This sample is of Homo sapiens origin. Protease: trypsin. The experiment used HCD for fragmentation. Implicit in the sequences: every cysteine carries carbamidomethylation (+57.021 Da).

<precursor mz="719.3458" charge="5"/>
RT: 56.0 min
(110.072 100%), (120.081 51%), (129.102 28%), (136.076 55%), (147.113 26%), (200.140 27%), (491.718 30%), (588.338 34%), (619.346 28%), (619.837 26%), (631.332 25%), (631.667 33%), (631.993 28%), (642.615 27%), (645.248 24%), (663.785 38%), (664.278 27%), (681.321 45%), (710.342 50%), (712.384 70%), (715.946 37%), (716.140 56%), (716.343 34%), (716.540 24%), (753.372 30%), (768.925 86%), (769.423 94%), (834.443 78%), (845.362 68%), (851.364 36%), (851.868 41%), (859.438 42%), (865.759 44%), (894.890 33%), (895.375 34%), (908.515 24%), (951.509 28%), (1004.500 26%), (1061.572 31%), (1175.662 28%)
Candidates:
  ERDEDSLHQTDLFDSHMLWFLMHHLRQR (confidence 90%)
Chemical formula: C157H234N48O46S2
Calculated mass: 3591.6888 Da
Precursor mass error: +1.1 ppm
Matched intensity: 61%
Backbone bonds with an ion: 10 of 27
Protein: DDB1- and CUL4-associated factor 8 (DCAF8, Q5TAQ9)
Precursor neutral mass: 3591.693 Da
Explained peaks: 110.07 is imm H, 120.08 is imm F, 491.72 is b8++, 619.35 is y9++, 631.33 is y14+++, 631.67 is y14+++ isotope, 642.62 is b16+++, 645.25 is b5, 663.79 is b11++, 712.38 is y10++, 715.95 is precursor-NH3^5, 716.14 is precursor-NH3^5 isotope, 716.34 is precursor-NH3^5 2nd isotope, 716.54 is precursor-NH3^5 3rd isotope, 768.93 is y11++, 769.42 is y11++ isotope, 834.44 is y12++, 845.36 is b7, 851.36 is b14++, 851.87 is b14++ isotope, 894.89 is b15++